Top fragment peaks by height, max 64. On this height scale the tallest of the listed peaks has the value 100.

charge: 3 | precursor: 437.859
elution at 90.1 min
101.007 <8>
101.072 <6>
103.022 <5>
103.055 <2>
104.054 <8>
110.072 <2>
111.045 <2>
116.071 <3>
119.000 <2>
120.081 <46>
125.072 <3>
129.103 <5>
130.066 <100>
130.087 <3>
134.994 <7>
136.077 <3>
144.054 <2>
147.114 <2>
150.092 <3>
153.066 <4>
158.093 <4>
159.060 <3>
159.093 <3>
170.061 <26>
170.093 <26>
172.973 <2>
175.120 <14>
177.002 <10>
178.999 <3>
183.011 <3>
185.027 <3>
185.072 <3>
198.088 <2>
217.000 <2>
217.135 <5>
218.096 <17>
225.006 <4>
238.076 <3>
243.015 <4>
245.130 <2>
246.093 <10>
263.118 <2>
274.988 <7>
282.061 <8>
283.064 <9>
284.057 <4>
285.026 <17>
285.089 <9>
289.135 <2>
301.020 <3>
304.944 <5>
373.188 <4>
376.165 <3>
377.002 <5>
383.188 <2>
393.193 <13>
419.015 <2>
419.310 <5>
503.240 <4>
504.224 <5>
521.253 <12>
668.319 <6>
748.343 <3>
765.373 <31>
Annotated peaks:
y1+	175.120
y3+	393.193
y4+	521.253
y5+	668.319
y6+	765.373
y6++	383.188
b2+	246.093
y1-NH3+	158.093
y2-NH3+	289.135
y3-NH3+	376.165
y4-H2O+	503.240
y4-NH3+	504.224
y6-NH3+	748.343
a2+	218.096
PFQ internal	373.188
imm(Q)	101.072
imm(M)	104.054
imm(F)	120.081
imm(W)	159.093
Peptide candidates:
1) NMWDPFQSMR (very high, 99%)
Modifications: none | Elemental formula: C57H82N16O16S2 | Explained intensity: 37% | Bond coverage: 6 of 9 | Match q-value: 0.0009 | Protein match: Small soluble cyt c (naxL, Q1Q7P4) | Position in protein: 34-43 | Taxon: Kuenenia stuttgartiensis | Observed mass: 1310.555 Da

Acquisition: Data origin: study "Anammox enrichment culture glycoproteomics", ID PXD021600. Species listed for the study: Candidatus Kuenenia stuttgartensis and Candidatus Brocadia sapporoensis. Conditions of this sample: material: enrichment culture biomass. Digestion protease: trypsin. The mass spectrometer used was Q Exactive, with HCD as the fragmentation method.